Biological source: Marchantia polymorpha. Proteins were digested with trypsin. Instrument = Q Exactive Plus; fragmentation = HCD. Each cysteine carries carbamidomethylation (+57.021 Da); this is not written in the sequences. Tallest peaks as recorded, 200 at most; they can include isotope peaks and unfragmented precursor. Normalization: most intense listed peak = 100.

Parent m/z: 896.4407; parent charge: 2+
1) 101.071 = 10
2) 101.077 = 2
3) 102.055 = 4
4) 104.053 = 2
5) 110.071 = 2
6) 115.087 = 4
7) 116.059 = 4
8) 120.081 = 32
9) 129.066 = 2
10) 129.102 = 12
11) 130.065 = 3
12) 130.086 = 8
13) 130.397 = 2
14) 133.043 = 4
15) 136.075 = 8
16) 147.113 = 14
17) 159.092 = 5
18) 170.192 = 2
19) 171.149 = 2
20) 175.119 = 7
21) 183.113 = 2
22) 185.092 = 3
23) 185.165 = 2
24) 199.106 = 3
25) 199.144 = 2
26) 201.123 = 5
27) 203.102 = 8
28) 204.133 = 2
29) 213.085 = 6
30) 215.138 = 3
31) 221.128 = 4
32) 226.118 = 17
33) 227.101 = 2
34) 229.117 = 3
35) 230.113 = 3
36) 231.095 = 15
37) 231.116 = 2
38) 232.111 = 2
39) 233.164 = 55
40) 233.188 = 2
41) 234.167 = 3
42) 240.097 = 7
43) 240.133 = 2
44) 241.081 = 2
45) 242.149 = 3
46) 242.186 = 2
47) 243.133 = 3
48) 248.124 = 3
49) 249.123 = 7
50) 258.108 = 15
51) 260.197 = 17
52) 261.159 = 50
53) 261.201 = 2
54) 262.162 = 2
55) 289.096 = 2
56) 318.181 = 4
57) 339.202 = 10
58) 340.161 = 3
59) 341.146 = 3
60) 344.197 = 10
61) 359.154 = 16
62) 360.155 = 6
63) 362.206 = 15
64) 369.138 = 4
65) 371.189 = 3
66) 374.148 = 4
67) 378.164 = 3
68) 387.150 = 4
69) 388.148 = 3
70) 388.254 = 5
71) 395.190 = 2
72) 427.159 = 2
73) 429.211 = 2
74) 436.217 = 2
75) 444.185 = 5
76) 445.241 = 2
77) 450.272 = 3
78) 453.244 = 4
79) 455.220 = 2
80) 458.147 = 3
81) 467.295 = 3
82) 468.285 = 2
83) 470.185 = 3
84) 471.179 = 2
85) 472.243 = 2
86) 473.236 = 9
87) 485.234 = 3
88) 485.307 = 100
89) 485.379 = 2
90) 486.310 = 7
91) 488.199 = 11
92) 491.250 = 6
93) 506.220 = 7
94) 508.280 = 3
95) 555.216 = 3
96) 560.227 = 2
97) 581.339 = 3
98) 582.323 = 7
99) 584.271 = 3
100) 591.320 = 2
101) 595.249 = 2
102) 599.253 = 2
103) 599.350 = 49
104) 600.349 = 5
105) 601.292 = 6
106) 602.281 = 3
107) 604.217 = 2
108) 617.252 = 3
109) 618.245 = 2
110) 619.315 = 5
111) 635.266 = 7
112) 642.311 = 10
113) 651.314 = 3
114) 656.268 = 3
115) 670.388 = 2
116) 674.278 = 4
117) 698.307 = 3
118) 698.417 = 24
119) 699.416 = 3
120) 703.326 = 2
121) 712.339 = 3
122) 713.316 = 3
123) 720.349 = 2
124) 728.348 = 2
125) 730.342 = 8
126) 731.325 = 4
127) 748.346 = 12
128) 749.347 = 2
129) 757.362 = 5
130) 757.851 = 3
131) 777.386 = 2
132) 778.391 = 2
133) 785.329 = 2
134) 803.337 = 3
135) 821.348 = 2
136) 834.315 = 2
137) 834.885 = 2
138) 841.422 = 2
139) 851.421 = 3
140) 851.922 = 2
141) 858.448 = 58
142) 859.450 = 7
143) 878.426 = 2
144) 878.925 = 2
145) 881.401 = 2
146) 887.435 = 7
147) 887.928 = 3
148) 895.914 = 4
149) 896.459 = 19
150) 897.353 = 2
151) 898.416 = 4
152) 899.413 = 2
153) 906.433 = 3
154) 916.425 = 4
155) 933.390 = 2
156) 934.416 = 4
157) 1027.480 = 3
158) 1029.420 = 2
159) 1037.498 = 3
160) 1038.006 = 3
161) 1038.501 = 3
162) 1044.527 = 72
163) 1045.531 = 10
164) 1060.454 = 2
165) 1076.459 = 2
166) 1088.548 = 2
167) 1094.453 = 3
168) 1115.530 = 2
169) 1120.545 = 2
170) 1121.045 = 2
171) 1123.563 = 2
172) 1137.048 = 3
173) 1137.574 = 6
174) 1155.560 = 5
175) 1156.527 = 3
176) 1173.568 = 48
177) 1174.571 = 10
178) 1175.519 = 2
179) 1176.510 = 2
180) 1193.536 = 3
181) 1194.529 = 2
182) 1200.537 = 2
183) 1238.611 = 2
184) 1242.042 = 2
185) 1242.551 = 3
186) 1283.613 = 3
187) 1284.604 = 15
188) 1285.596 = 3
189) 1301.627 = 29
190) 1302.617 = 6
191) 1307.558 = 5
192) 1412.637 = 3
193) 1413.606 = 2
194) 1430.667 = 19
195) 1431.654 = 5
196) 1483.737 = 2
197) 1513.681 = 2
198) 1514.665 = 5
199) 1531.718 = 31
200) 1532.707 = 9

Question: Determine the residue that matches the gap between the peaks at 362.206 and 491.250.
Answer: The two peaks differ by 129.044; this matches glutamate (E), residue mass 129.043.

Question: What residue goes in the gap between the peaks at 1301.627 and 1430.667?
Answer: Gap of 129.040 observed, consistent with residue mass 129.043 for glutamate (E).

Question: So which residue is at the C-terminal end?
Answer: Lysine (K)

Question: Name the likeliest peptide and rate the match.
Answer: IFTEQEWCVNPQLK
Match probability: 99%

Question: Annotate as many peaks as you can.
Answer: 485.307 [y4], 1044.527 [y8], 858.448 [y7], 233.164 [a2], 261.159 [b2], 599.350 [y5], 1173.568 [y9], 120.081 [imm(F)], 1531.718 [y12], 1301.627 [y10], 698.417 [y6], 1430.667 [y11], 260.197 [y2], 226.118 [internal PQ], 359.154 [internal TEQ], 362.206 [b3], 258.108 [internal EQ], 1284.604 [y10-NH3], 231.095 [internal TE], 147.113 [y1], 129.102 [y1-H2O], 748.346 [b6], 488.199 [internal TEQE], 1045.531 [y8 isotope], 339.202 [internal PQL], 344.197 [b3-H2O], 101.071 [imm(Q)], 1174.571 [y9 isotope], 642.311 [y10-H2O 2+], 473.236 [b4-H2O], 203.102 [internal TE-CO], 130.086 [y1-NH3], 730.342 [b6-H2O], 887.435 [prec-H2O 2+], 249.123 [internal FT], 582.323 [y5-NH3], 486.310 [y4 isotope], 240.097 [internal EQ-H2O], 859.450 [y7 isotope], 506.220 [internal FTEQ], 491.250 [b4], 213.085 [internal TE-H2O], 601.292 [b5-H2O], 360.155 [internal FTE-H2O], 388.254 [y3], 1155.560 [y9-H2O], 1514.665 [b12-H2O], 757.362 [y12-H2O 2+], 159.092 [imm(W)], 1307.558 [b10], 444.185 [internal QEW], 600.349 [y5 isotope], 102.055 [imm(E)], 133.043 [imm(C(cam))], 369.138 [internal EQE-H2O], 453.244 [internal NPQL], 916.425 [b7-H2O], 374.148 [internal CVN], 387.150 [internal EQE], 731.325 [b6-NH3], 221.128 [internal FT-CO], 341.146 [internal TEQ-H2O], 602.281 [b5-NH3], 340.161 [internal NPQ], 1094.453 [b8], 234.167 [a2 isotope], 757.851 [y12-NH3 2+], 230.113 [internal EQ-CO], 1193.536 [b9], 1283.613 [y10-H2O], 378.164 [internal FTE], 467.295 [y4-H2O], 242.149 [internal QL], 699.416 [y6 isotope], 651.314 [y10 2+], 749.347 [b6 isotope], 841.422 [y7-NH3], 720.349 [a6], 261.201 [y2 isotope], 1175.519 [b9-H2O], 468.285 [y4-NH3], 262.162 [b2 isotope], 242.186 [y2-H2O], 604.217 [internal QEWC], 560.227 [internal WCVN]

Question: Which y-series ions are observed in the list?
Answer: y1, y2, y3, y4, y5, y6, y7, y8, y9, y10, y11 and y12.

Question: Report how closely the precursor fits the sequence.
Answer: Calculated m/z 896.4404 implies an error of +0.4 ppm.

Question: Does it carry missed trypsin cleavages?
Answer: Missed sites: 0.

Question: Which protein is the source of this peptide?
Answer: Nudix hydrolase domain-containing protein (AXG93_441s1110, A0A176W2U2), residues 236 to 249 (not unique: other genes encoding it, 1).